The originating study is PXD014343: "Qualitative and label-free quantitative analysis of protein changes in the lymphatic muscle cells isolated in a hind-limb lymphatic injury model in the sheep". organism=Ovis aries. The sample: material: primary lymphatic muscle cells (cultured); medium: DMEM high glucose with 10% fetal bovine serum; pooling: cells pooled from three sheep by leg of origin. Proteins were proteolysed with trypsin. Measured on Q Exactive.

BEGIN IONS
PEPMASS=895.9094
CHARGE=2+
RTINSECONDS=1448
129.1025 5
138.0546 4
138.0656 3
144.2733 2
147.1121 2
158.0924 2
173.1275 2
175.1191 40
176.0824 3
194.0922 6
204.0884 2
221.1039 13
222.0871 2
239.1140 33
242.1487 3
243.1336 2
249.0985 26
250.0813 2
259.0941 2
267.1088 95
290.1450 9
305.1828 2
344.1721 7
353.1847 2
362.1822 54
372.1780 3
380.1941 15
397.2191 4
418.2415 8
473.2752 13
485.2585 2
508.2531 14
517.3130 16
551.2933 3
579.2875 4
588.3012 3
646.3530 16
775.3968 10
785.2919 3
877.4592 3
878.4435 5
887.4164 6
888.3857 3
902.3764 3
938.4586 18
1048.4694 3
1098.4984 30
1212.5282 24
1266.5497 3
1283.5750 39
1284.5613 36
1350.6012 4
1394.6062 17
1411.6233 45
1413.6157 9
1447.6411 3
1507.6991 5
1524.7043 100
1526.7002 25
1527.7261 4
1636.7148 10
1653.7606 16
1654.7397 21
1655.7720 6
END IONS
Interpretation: HELQANC(cam)YEEVKDR
Probability correct: 0.99
Elemental formula: C74H115N23O27S | Calculated mass: 1789.8053 Da | Precursor error: -0.6 ppm | Backbone bonds with an ion: 13 of 13 | Neutral mass: 1789.804 Da
Fragment annotation:
158.09: y1-NH3
175.12: y1
239.11: a2
242.15: int(LQ)
243.13: int(EL)
249.10: b2-H2O
259.09: int(EE)
267.11: b2
290.15: y2
362.18: b3-H2O
380.19: b3
418.24: y3
508.25: b4
517.31: y4
551.29: a5
579.29: b5
646.35: y5
775.40: y6
938.46: y7
1098.50: y8
1212.53: y9
1266.55: y10-NH3
1283.58: y10
1394.61: y11-NH3
1411.62: y11
1507.70: y12-NH3
1524.70: y12
1636.71: y13-NH3
1653.76: y13